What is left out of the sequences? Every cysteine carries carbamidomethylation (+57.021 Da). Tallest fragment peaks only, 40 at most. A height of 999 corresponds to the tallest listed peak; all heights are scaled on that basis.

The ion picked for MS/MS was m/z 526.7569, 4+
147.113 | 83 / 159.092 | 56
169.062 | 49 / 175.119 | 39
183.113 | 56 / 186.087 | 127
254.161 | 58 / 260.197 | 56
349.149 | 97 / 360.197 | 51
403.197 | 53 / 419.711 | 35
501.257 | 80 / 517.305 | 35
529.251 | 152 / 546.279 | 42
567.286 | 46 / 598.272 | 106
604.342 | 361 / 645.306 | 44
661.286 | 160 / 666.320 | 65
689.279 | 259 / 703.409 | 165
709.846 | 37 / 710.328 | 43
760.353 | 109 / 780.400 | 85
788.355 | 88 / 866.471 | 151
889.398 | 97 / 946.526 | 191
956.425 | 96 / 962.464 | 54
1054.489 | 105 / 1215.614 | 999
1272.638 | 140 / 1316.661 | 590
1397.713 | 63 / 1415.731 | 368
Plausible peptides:
  GREWCVTPRPTSCEQLK (firm)
Modifications: only the fixed ones; Molecular formula: C88H142N28O28S2; Calculated monoisotopic mass: 2102.9990 Da; Precursor mass error: -0.2 ppm; Cleavages seen: 7 of 16; Protein match: Kazal-like domain-containing protein (NEMVEDRAFT_v1g205537, A7S1Y8); Organism: Nematostella vectensis; Measured neutral mass: 2102.998 Da
Matched peaks:
147.113,y1+
159.092,imm W
254.161,internal PR
260.197,y2+
501.257,a4+
529.251,b4+
661.286,a5+
689.279,b5+
760.353,a6+
788.355,b6+
889.398,b7+
962.464,y8+
1215.614,y10+
1316.661,y11+
1397.713,y12-H2O+
1415.731,y12+

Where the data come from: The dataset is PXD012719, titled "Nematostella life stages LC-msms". The sample originates from Nematostella vectensis. Cleavage enzyme: trypsin. Tandem mass spectra were obtained on Q Exactive. Charge deconvolution was applied to those fragments whose charge was readable.